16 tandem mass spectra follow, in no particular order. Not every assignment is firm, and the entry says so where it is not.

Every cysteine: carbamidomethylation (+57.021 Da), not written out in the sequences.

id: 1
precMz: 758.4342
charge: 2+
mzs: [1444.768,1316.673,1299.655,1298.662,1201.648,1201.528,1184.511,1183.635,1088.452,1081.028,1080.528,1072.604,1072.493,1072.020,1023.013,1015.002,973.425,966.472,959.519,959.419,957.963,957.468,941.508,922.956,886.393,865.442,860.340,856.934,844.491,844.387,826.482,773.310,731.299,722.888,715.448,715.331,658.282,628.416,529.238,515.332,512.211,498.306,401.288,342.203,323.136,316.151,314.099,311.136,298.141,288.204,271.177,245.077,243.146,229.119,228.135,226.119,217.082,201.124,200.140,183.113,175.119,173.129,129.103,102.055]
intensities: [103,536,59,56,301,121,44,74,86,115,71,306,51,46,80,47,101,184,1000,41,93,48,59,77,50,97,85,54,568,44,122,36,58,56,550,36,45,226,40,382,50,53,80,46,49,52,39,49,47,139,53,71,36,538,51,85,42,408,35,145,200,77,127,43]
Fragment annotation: y1 (175.119); y2 (288.204); y3 (401.288); b2 (229.119); b3 (342.203); b8 (959.519); y2-NH3 (271.177); b8-H2O (941.508); a2 (201.124); Imm-E (102.055)
Possible sequences:
1. N(deam)LIIN(deam)ELFVGLLR | 85%
Formula: C71H118N16O20 | Share of listed intensity explained: 30% | Bonds covered: 6 of 12 | Observed mass: 1514.854 Da

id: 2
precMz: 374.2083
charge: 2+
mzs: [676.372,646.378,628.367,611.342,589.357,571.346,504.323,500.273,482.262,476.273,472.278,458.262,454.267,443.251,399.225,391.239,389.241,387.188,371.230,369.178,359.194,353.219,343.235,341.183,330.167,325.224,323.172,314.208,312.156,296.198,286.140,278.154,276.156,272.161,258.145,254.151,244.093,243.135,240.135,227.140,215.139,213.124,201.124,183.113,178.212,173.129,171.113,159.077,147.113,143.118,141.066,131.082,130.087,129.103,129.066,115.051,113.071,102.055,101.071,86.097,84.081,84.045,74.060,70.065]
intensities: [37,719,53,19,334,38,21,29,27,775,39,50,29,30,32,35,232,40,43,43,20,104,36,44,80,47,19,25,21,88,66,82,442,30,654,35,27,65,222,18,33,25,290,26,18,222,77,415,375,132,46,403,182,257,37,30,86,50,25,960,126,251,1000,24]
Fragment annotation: y1 (147.113); y2 (276.156); y4 (476.273); y5 (589.357); y6 (646.378); y1-H2O (129.103); y1-NH3 (130.087); y2-H2O (258.145); y4-H2O (458.262); y5-H2O (571.346); y6-H2O (628.367); a2 (129.066); internal GL-CO (143.118); internal GL (171.113); internal IS-CO (173.129); internal IS-H2O (183.113); internal IS (201.124); internal LIS-H2O (296.198); internal ISE-H2O (312.156); internal LIS (314.208); internal ISE (330.167); internal GLIS (371.230); internal LISE (443.251); Imm-E-H2O (84.045); Imm-K-NH3 (84.081); Imm-L/I (86.097); Imm-E (102.055)
Possible sequences:
1. (ac)-GGLISEK selected as M+2 | 65%
2. (ac)-GGLSIEK selected as M+2 | 25%
The peaks leave doubt about the order of one residue pair.
Observed mass: 746.402 Da (M+2 peak)

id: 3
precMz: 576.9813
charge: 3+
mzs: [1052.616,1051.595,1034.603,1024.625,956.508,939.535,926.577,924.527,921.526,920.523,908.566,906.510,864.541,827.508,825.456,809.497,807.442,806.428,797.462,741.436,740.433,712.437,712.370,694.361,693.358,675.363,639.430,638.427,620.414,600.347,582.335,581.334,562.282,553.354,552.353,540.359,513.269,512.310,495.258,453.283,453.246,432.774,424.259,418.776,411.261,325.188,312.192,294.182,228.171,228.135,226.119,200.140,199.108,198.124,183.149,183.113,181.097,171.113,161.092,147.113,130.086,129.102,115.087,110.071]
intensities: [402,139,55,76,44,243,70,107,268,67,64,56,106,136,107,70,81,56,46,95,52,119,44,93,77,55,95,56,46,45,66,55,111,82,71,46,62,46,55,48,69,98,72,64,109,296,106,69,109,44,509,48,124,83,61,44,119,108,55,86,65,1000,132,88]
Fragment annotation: none made
Possible sequences: no peptide assigned
Observed mass: 1727.922 Da

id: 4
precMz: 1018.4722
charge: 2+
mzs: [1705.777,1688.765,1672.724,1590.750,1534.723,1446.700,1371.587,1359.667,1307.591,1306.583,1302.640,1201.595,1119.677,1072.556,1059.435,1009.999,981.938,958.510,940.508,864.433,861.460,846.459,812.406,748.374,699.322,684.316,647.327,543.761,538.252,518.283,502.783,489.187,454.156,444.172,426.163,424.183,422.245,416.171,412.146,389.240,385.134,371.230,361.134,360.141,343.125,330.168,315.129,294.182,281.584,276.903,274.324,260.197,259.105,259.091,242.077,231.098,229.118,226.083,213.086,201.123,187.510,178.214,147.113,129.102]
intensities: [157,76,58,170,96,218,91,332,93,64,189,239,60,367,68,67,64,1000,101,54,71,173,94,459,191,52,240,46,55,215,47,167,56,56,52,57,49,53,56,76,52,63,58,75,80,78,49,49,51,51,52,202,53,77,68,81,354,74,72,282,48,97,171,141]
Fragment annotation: none made
Possible sequences: unassigned
Observed mass: 2034.930 Da

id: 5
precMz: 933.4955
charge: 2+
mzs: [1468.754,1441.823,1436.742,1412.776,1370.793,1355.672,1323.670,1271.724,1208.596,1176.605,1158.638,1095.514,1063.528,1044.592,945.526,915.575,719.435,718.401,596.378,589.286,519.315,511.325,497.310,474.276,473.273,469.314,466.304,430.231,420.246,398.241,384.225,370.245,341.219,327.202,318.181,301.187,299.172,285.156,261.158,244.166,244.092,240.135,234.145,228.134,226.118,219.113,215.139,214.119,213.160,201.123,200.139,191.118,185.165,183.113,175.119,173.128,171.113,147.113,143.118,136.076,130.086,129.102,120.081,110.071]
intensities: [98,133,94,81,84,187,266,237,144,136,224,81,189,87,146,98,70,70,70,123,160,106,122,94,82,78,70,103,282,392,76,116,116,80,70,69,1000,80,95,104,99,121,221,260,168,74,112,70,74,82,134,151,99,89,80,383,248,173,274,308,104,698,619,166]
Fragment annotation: y1 (147.113); y2 (234.145); y12 (1468.754); b1 (171.113); b2 (228.134); b3 (285.156); b4 (398.241); b5 (511.325); y1-H2O (129.102); y1-NH3 (130.086); a1 (143.118); a2 (200.139); a4 (370.245); internal GGII (341.219)
Possible sequences:
1. (ac)-KGGIISLQLRS(ph)N(deam)ELSK | 45%
2. (ac)-KGGIIS(ph)LQLRSN(deam)ELSK | 40%
3. (ac)-KGGIISLQ(deam)LRS(ph)NELSK | 10%
Too few site-determining ions to place the modification firmly.
Observed mass: 1864.976 Da

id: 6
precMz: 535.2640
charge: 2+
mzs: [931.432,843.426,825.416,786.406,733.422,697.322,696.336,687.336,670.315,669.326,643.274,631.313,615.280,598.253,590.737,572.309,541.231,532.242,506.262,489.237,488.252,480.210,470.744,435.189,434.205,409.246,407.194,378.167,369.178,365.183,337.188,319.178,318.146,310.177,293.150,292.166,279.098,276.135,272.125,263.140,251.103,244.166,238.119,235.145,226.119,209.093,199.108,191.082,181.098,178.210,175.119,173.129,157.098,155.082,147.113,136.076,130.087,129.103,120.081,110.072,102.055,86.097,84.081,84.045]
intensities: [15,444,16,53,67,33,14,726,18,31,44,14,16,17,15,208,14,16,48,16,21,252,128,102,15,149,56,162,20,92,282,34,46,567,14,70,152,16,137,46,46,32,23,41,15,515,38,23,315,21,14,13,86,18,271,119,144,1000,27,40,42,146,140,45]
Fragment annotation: y1 (147.113); y2 (310.177); y3 (409.246); y7++ (470.744); y1-H2O (129.103); y1-NH3 (130.087); y2-H2O (292.166); y2-NH3 (293.150); b5-H2O (643.274); a1 (102.055); internal W(ox)LDT (532.242); Imm-K-NH3 (84.081); Imm-L/I (86.097); Imm-Y (136.076)
Possible sequences:
1. (ac)-SW(ox)LDTVYK | 99%
Formula: C50H72N10O16 | Share of listed intensity explained: 39% | Bonds covered: 4 of 7 | Observed mass: 1068.513 Da

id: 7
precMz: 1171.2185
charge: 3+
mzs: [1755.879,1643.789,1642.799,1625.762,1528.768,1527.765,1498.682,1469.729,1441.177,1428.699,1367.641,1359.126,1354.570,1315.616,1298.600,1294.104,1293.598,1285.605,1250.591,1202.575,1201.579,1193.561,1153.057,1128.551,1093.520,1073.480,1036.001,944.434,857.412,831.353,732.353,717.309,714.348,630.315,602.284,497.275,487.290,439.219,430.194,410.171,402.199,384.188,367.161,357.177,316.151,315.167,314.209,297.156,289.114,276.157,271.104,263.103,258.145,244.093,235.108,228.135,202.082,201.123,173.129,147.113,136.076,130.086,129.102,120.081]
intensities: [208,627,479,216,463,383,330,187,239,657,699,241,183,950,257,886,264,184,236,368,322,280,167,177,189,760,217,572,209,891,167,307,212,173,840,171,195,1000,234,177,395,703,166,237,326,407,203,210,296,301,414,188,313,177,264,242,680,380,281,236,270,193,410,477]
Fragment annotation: y1 (147.113); y2 (276.157); y3 (439.219); y4 (602.284); y5 (717.309); y6 (831.353); y7 (944.434); y8 (1073.480); y9 (1201.579); y10 (1315.616); y11 (1428.699); y12 (1527.765); y13 (1642.799); y14 (1755.879); y17++ (1036.001); y18++ (1093.520); y20++ (1193.561); y21++ (1250.591); y22++ (1294.104); y23++ (1367.641); y24++ (1441.177); y25++ (1498.682); b2 (201.123); b3 (315.167); b4 (402.199); b6 (630.315); y1-H2O (129.102); y1-NH3 (130.086); y2-H2O (258.145); y10-NH3 (1298.600); y13-NH3 (1625.762); y23-NH3++ (1359.126); b3-H2O (297.156); b4-H2O (384.188); b5-H2O (497.275); a2 (173.129); internal SN (202.082); internal NL (228.135); internal FS (235.108); internal NE (244.093); internal DF (263.103); internal SNS-H2O (271.104); internal SNS (289.114); internal SLD (316.151); internal EIN (357.177); internal DFF (410.171); internal NSLD (430.194); Imm-F (120.081); Imm-Y (136.076); y9 13C (1202.575); y12 13C (1528.768); y13 13C (1643.789)
Possible sequences:
1. LSNSLDFFSNEAN(deam)SNNLDVINKEINDYYEK selected as M+1 | 65%
2. LSNSLDFFSN(deam)EANSNNLDVINKEINDYYEK selected as M+1 | 15%
3. LSNSLDFFSNEANSN(deam)NLDVINKEINDYYEK selected as M+1 | 10%
4. LSNSLDFFSNEANSNN(deam)LDVINKEINDYYEK selected as M+1 | 10%
Too few site-determining ions to place the modification firmly.
Observed mass: 3510.634 Da (M+1 peak)

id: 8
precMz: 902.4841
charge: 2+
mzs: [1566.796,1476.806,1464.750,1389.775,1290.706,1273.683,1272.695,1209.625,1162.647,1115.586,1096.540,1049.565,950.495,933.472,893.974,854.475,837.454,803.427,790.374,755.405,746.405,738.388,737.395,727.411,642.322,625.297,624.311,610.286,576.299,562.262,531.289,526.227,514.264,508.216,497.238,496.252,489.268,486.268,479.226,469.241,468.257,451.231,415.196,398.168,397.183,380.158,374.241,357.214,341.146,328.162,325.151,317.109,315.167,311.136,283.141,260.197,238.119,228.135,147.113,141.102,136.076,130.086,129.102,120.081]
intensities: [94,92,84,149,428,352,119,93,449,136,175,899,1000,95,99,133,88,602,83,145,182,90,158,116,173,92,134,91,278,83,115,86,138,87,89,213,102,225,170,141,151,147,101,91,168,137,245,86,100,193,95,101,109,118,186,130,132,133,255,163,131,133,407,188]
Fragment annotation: none made
Possible sequences: no peptide assigned
Observed mass: 1802.954 Da

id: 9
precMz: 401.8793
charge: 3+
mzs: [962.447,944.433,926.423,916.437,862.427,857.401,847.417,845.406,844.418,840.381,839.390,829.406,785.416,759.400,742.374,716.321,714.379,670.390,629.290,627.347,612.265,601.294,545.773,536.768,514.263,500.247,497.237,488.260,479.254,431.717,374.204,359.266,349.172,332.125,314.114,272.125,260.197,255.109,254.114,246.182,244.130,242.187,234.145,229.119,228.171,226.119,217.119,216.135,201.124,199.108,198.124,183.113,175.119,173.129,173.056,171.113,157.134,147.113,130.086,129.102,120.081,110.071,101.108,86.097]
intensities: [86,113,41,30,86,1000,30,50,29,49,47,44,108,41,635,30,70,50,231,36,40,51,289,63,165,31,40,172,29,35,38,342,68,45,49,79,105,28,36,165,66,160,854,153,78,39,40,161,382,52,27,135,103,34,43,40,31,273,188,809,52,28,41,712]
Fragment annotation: y1 (147.113); y2 (234.145); y3 (349.172); y6++ (374.204); y7 (862.427); y7++ (431.717); y8++ (488.260); y9++ (545.773); b2 (229.119); b6 (742.374); y1-H2O (129.102); y1-NH3 (130.086); y2-H2O (216.135); y2-NH3 (217.119); y7-H2O (844.418); y7-NH3 (845.406); y8-H2O++ (479.254); y9-H2O++ (536.768); a2 (201.124); a6 (714.379); internal DLDR (500.247); internal LDRE (514.263); Imm-L/I (86.097); Imm-K (101.108)
Possible sequences:
1. LDLDRELN(deam)SK | 99%
Formula: C50H86N14O20 | Share of listed intensity explained: 59% | Bonds covered: 8 of 9 | Observed mass: 1202.616 Da

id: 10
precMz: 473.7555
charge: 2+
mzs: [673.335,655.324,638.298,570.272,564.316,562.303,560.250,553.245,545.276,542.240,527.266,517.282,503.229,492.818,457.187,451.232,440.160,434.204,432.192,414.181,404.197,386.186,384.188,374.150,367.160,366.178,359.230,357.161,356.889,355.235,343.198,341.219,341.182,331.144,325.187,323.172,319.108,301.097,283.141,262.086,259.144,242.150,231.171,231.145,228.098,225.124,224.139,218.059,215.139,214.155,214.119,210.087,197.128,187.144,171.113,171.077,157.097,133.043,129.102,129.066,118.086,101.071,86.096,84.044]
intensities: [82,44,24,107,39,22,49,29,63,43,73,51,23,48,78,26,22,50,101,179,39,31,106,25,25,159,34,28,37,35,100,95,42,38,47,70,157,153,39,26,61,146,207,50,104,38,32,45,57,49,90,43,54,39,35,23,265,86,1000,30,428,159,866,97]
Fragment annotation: none made
Possible sequences: not identified
Observed mass: 945.496 Da

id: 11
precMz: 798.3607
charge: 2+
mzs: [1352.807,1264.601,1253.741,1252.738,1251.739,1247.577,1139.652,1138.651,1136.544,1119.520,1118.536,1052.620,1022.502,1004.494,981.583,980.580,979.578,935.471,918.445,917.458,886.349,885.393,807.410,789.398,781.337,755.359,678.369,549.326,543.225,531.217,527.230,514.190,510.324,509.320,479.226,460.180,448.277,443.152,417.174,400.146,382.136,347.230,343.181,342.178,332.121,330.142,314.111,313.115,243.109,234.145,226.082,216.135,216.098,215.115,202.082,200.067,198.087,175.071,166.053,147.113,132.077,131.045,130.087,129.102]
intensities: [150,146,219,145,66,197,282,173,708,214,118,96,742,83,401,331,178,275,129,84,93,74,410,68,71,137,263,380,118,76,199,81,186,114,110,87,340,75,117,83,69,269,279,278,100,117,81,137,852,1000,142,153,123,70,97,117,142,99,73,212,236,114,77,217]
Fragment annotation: y1 (147.113); y2 (234.145); y3 (347.230); y4 (448.277); y5 (549.326); y6 (678.369); y7 (807.410); y8 (935.471); y9 (1022.502); y10 (1136.544); y11 (1264.601); y1-H2O (129.102); y1-NH3 (130.087); y2-H2O (216.135); y7-H2O (789.398); y8-H2O (917.458); y8-NH3 (918.445); y9-H2O (1004.494); y10-H2O (1118.536); y10-NH3 (1119.520); y11-NH3 (1247.577); b3-H2O (313.115); internal SQ-H2O (198.087); internal SN (202.082); internal NQ-CO (215.115); internal SQ (216.098); internal NQ (243.109); internal SNQ (330.142)
Possible sequences:
1. (ac)-SSNQNSQEETTISK selected as M+1 | 60%
2. (ac)-SSN(deam)QNSQEETTISK | 30%
Deamidation and a 13C precursor both add about 1 Da.
Observed mass: 1594.707 Da (M+1 peak)

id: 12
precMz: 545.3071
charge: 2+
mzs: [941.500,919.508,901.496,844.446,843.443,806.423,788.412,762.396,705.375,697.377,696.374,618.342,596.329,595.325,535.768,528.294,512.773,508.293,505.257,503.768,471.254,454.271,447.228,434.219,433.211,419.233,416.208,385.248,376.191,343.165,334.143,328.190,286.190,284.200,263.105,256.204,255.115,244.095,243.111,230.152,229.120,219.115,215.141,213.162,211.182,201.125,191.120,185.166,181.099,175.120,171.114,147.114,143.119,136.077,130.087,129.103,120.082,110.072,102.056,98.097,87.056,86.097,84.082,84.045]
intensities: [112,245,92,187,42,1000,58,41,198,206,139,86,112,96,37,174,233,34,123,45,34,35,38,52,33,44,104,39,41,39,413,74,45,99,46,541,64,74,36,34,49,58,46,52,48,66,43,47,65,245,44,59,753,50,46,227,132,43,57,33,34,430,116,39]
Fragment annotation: y1 (147.114); b1 (171.114); b2 (284.200); b3 (385.248); y1-H2O (129.103); y1-NH3 (130.087); a1 (143.119); a2 (256.204); internal TV (201.125); internal LT (215.141); Imm-E-H2O (84.045); Imm-K-NH3 (84.082); Imm-L/I (86.097); Imm-E (102.056)
Possible sequences:
1. (ac)-KLTVSDEKK | 90%
Formula: C47H84N12O17 | Share of listed intensity explained: 32% | Bonds covered: 4 of 8 | Observed mass: 1088.600 Da

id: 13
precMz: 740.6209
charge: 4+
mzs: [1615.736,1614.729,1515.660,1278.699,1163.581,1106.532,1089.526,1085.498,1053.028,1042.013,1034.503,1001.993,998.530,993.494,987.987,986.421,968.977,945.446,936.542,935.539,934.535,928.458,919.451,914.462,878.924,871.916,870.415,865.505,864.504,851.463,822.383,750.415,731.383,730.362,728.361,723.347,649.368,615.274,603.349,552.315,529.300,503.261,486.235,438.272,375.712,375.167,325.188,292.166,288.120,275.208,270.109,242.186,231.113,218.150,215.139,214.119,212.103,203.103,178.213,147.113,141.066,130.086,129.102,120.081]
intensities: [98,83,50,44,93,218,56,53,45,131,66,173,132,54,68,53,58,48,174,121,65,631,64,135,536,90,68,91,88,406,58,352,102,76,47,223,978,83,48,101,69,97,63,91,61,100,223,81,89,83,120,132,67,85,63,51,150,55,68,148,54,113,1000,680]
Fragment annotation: none made
Possible sequences: none found
Observed mass: 2958.454 Da

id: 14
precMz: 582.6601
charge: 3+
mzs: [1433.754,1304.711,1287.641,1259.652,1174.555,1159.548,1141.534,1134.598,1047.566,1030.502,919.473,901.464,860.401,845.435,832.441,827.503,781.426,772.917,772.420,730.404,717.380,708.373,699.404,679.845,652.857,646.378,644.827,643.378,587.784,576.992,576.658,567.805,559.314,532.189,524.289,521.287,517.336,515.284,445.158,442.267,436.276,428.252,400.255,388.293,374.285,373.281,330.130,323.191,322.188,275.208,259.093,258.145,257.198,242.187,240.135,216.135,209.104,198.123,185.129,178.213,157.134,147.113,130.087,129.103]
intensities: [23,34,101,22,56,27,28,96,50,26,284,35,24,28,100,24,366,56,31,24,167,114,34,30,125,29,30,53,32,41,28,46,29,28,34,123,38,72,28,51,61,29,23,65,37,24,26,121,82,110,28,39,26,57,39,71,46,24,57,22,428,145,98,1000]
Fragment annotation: none made
Possible sequences: no peptide assigned
Observed mass: 1744.958 Da

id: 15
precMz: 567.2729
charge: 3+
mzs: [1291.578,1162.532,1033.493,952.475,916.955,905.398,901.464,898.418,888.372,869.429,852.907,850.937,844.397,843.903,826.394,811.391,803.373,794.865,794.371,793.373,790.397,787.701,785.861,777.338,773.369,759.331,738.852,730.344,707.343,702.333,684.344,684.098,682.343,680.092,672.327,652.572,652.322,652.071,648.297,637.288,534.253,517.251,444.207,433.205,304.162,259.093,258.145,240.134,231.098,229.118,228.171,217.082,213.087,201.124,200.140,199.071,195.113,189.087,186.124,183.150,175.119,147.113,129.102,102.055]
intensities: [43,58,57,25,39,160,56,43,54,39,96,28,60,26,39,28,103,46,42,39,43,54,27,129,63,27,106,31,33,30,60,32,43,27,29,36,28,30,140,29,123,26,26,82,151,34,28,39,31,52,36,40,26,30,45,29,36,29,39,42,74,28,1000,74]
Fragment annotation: none made
Possible sequences: no reliable match
Observed mass: 1698.797 Da

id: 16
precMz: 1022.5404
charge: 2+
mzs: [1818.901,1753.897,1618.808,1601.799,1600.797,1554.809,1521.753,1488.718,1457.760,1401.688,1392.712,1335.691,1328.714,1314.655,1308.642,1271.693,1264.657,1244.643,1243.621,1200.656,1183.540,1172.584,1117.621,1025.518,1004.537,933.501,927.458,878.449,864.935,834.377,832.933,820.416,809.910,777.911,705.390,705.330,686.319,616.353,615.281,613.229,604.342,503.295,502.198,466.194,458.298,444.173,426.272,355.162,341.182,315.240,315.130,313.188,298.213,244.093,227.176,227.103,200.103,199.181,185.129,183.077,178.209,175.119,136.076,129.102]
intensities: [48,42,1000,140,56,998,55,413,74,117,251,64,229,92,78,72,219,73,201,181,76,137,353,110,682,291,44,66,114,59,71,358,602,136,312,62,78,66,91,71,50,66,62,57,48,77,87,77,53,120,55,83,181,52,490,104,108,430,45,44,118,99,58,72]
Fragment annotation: y1 (175.119); y5 (503.295); y6 (604.342); y7 (705.390); y8 (820.416); y9 (933.501); y10 (1004.537); y11 (1117.621); y12 (1264.657); y13 (1335.691); y14 (1392.712); y15 (1521.753); y16 (1618.808); y16++ (809.910); b2 (227.176); b3 (298.213); b4 (426.272); b9 (927.458); y12-CH4SO (1200.656); y13-CH4SO (1271.693); y14-CH4SO (1328.714); y15-CH4SO (1457.760); y16-CH4SO (1554.809); y16-H2O (1600.797); y16-CH4SO++ (777.911); y17-H2O++ (864.935); y18-CH4SO (1753.897); a2 (199.181); internal IA (185.129); internal AQ (200.103); internal PE (227.103); internal IAQ (313.188); internal QPE (355.162); internal PEGAM(ox) (502.198); internal PEGAM(ox)I (615.281)
Possible sequences:
1. LIAQPEGAM(ox)IAIDTTSGAIR | 99%
Formula: C87H150N24O30S | Share of listed intensity explained: 75% | Bonds covered: 15 of 19 | Observed mass: 2043.066 Da

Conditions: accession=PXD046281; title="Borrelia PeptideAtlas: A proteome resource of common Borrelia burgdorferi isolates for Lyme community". The sample is from Borreliella burgdorferi.